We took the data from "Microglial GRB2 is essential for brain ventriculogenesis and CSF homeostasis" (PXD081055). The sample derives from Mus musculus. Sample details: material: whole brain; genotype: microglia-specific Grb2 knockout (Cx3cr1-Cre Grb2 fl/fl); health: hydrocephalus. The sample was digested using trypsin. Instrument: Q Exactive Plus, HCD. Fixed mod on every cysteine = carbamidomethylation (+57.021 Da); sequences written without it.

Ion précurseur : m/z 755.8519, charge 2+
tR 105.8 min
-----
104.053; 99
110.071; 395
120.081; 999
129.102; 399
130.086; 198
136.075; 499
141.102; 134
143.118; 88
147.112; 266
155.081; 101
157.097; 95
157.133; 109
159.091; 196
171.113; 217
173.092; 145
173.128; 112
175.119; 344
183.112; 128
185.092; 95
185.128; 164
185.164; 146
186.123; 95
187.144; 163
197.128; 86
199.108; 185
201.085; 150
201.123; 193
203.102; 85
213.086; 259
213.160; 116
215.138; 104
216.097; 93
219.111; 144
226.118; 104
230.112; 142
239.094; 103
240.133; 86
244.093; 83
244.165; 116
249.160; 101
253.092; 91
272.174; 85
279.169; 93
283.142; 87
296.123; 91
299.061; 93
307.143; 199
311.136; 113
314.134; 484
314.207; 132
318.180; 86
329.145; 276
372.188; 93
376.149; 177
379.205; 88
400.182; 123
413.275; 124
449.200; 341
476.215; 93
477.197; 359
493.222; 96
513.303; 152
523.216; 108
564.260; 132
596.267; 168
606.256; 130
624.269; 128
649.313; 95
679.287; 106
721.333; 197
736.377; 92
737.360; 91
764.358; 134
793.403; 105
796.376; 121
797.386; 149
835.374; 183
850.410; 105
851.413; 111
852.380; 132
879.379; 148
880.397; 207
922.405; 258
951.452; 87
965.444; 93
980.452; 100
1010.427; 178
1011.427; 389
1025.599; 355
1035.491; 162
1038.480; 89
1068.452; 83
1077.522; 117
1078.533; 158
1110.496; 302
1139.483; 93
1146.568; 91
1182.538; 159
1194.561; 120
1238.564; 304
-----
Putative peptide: AEQFLSGVDAWCK (very strong)
Calculated monoisotopic mass: 1509.6922 Da; Intensity explained: 24%; Cleavages seen: 10 of 12; Taxon: Mus musculus; Observed mass: 1509.689 Da; Order not shown by the fragments: A1-E2, G7-V8
Identified fragments: immonium F at 120.081, y1-H2O+ at 129.102, b3+ at 329.145, y1+ at 147.112, y8+ at 922.405, y2+ at 307.143, y1-NH3+ at 130.086, immonium W at 159.091, y7+ at 835.374, y9+ at 1035.491, b2+ at 201.085, a2+ at 173.092, y4+ at 564.260, b3-H2O+ at 311.136, y5+ at 679.287, y3+ at 493.222, b4+ at 476.215